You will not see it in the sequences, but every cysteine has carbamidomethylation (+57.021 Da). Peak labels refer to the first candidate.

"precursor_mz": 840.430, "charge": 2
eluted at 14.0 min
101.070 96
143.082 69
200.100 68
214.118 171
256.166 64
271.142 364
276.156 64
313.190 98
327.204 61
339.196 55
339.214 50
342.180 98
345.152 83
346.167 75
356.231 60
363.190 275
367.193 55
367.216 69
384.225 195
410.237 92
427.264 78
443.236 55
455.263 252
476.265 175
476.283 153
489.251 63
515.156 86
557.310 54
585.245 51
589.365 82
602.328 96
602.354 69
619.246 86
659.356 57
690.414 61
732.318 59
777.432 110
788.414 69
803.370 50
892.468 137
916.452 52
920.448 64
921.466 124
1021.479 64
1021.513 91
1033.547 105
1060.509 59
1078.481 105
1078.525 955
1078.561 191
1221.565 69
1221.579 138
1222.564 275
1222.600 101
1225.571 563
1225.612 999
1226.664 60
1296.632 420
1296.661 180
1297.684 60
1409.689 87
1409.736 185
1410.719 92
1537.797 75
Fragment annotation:
ion	m/z
y11	1225.612
y10	1078.525
y12	1296.632
b3	271.142
y3	363.190
b5	455.263
b4	384.225
y13	1409.736
y4	476.265
y8	892.468
y7	777.432
internal-AQL	313.190
imm Q	101.070
b6	602.328
y9	1021.513
y5	589.365
y3-NH3	346.167
y14	1537.797
b8	788.414
b2	143.082
y2	276.156
y6	690.414
a4	356.231
y10-H2O	1060.509
b7	659.356
b4-NH3	367.193
Proposed sequence: AAQLAFGEDSTIISEK - firm
Molecular formula: C73H118N18O27
Calculated mass: 1678.8414 Da
Share of listed intensity explained: 57%
Bond coverage: 13 of 15
Precursor neutral mass: 1678.845 Da
Order taken from the database: E15-K16

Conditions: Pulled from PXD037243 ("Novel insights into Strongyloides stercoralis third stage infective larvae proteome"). Sampled organism(s): Strongyloides stercoralis. 10,000 iL3 lysed in RapiGest/TEAB with sonication; reduced (TCEP), alkylated (iodoacetamide), trypsin-digested, C18 cleanup. Micro-LC (Halo C18) and nano-LC (PepMap C18) with TripleTOF 5600+ DDA; searched with ProteinPilot/Mascot against S. stercoralis UniProt. Recorded for this sample: material: infective third-stage larvae (iL3); time: 3 days agar plate culture; extract: RapiGest SF in TEAB lysate, tryptic digest. For digestion, trypsin was used. For these measurements the instrument was TripleTOF 5600.